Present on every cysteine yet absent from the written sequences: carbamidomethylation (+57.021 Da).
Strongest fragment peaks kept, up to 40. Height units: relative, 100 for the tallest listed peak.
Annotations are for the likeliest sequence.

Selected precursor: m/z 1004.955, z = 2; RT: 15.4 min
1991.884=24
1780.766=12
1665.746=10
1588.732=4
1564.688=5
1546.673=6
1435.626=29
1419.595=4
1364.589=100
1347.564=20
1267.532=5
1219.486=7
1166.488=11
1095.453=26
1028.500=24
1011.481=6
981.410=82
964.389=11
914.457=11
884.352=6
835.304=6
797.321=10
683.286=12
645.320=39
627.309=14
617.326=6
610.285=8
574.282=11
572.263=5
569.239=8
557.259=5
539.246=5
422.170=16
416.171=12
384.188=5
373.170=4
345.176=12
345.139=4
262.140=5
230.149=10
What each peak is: 262.140 y2 +DK, 422.170 y3 +C, 569.239 y4 +F, 683.286 y5 +N, 797.321 y6 +N, 884.352 y7 +S, 981.410 y8 +P, 1095.453 y9 +N, 1166.488 y10 +A, 1267.532 y11 +T, 1364.589 y12 +P, 1435.626 y13 +A, 230.149 b2 +TK, 345.176 b3 +D, 574.282 b5 +TQ, 645.320 b6 +A, 914.457 b9 +PTA, 1028.500 b10 +N, 964.389 y8-NH3, 1347.564 y12-NH3, 557.259 b5-NH3, 627.309 b6-H2O, 1011.481 b10-NH3, 617.326 a6, 345.139 internal-DTQ, 384.188 internal-PTAN
Peptide candidates:
* TKDTQAPTANPSNNFCDK (99%)
Mods: only the fixed ones
Molecular formula: C82H129N25O32S
From protein: Uncharacterized protein (SMACR_07568, A0A8S9A0J0)
Species: Sordaria macrospora
Neutral mass: 2007.895 Da
Order taken from the database: T1-K2, T4-Q5, D17-K18

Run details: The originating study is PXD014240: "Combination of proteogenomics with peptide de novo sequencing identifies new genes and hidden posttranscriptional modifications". Material from Sordaria macrospora was analysed. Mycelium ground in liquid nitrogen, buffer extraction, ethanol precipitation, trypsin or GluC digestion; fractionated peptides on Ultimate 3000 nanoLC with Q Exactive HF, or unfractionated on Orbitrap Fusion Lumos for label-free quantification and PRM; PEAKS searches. Protease for the digest: trypsin.